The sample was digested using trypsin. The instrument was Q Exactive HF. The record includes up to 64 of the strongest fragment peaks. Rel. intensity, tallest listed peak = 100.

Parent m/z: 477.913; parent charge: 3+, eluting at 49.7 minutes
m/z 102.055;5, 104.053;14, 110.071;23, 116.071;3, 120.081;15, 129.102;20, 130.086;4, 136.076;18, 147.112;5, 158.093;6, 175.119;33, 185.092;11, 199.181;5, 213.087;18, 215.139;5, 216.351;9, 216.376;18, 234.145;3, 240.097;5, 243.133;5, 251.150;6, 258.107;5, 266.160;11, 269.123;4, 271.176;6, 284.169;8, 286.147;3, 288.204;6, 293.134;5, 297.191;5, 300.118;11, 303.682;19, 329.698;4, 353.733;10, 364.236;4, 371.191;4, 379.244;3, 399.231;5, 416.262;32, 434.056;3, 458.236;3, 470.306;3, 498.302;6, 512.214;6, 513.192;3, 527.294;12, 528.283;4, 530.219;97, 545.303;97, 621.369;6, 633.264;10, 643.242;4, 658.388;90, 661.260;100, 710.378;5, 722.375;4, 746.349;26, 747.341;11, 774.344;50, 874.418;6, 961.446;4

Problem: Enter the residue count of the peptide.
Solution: Peptide length = 11 residues.

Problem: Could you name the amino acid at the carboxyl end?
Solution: R, arginine.

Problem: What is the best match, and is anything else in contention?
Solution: EREDMIIEQIR, probability 99%

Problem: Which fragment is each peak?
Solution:
  175.119 y1
  288.204 y2
  416.262 y3
  545.303 y4
  658.388 y5
  329.698 y5^2+
  530.219 b4
  661.260 b5
  774.344 b6
  158.093 y1-NH3
  271.176 y2-NH3
  399.231 y3-NH3
  527.294 y4-H2O
  269.123 b2-NH3
  512.214 b4-H2O
  513.192 b4-NH3
  102.055 a1
  633.264 a5
  746.349 a6
  215.139 IE-CO internal
  240.097 EQ-H2O internal
  243.133 IE internal
  258.107 EQ internal
  371.191 IEQ internal
  104.053 imm. M